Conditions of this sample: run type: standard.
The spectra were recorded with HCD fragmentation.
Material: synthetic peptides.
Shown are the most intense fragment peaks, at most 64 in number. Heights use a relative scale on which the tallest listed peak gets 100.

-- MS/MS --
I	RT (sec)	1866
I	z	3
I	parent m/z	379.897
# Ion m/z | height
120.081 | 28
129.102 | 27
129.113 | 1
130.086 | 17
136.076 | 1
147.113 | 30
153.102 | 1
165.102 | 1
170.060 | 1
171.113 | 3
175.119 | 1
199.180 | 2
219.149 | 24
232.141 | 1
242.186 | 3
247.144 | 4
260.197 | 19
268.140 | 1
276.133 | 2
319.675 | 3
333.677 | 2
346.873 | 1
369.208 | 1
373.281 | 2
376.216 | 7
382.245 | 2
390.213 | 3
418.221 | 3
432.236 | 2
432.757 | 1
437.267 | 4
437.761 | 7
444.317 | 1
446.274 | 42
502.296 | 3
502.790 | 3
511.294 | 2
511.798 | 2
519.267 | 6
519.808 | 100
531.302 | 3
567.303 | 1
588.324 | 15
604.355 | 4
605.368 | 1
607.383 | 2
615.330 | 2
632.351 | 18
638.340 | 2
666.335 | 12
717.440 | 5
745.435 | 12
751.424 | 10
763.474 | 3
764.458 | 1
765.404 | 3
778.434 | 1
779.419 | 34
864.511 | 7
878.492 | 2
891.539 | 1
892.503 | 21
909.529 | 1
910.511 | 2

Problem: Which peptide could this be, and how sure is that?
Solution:
  VFQRYAILK [99%]

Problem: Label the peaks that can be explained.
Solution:
120.08 imm. F
129.10 y1-H2O
129.11 imm. R
130.09 y1-NH3
136.08 imm. Y
147.11 y1
219.15 a2
242.19 y2-H2O
247.14 b2
260.20 y2
276.13 internal FQ
346.87 y8³⁺
373.28 y3
382.25 y6²⁺
432.24 internal FQR
437.76 y7-NH3²⁺
444.32 y4
446.27 y7²⁺
511.29 y8-NH3²⁺
511.80 y8-NH3²⁺+i
519.27 internal QRYA
519.81 y8²⁺
531.30 b4
607.38 y5
763.47 y6
765.40 b6
878.49 b7
891.54 y7